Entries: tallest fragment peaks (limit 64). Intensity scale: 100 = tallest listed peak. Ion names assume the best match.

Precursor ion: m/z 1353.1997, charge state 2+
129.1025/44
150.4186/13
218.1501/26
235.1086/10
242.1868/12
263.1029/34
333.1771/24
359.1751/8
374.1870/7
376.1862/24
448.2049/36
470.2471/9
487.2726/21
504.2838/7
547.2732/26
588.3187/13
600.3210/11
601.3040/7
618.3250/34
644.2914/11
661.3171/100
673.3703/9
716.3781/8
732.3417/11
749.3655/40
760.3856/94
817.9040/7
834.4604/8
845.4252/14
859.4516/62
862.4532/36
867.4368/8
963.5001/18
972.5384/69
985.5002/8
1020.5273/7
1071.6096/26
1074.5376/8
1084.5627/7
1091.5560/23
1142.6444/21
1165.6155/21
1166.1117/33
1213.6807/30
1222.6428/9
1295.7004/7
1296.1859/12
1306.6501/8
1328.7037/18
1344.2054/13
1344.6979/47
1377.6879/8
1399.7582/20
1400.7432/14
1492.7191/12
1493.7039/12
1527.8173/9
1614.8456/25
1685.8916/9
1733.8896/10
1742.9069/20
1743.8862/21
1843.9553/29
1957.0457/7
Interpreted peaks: 661.3171: y6, 760.3856: y7, 972.5384: y9, 859.4516: y8, 1344.6979: precursor-NH3(2+), 129.1025: y1-H2O, 749.3655: b6, 448.2049: y4, 862.4532: b7, 263.1029: b2, 618.3250: b5, 1166.1117: y23(2+) iso1, 1213.6807: y12, 1843.9553: y19, 547.2732: y5, 218.1501: y2, 1071.6096: y10, 1614.8456: y16, 333.1771: y3, 376.1862: b3, 1091.5560: b10, 487.2726: internal-IKNM, 1165.6155: y23(2+), 1142.6444: y11, 1399.7582: y14, 1742.9069: y18, 1328.7037: y13, 963.5001: b8, 845.4252: b7-NH3, 1344.2054: precursor-H2O(2+), 1492.7191: b14, 242.1868: internal-IK, 644.2914: y6-NH3, 600.3210: b5-H2O, 732.3417: b6-NH3, 235.1086: a2, 1527.8173: y15, 1685.8916: y17, 834.4604: a7, 1074.5376: b10-NH3, 867.4368: b17(2+), 359.1751: internal-NMI, 1377.6879: b13, 1306.6501: b12, 1020.5273: b9, 817.9040: b16(2+), 504.2838: b4, 601.3040: b5-NH3, 1957.0457: y20, 1295.7004: y25(2+), 374.1870: internal-KNM
Call: DFIKNMITGASQADAAVLVVNVDDAK (99%)
Modified residues: none | Molecular formula: C117H193N31O40S | Precursor mass error: +3.9 ppm | Bonds covered: 24 of 25 | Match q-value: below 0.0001 | Protein: Elongation factor 1-alpha (tuf, Q6LXI1) | Position in protein: 97-122 | Taxon: Methanococcus maripaludis

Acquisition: Species listed for the study: Nitratidesulfovibrio vulgaris str. Hildenborough and Methanococcus maripaludis S2. Conditions of this sample: treatment: monoculture; material: whole cells; medium: CCMA medium, anaerobic, 37 °C; time: stationary phase. Enzymatic digestion was performed using trypsin. Fragmentation by HCD; spectra measured on Orbitrap Exploris 480.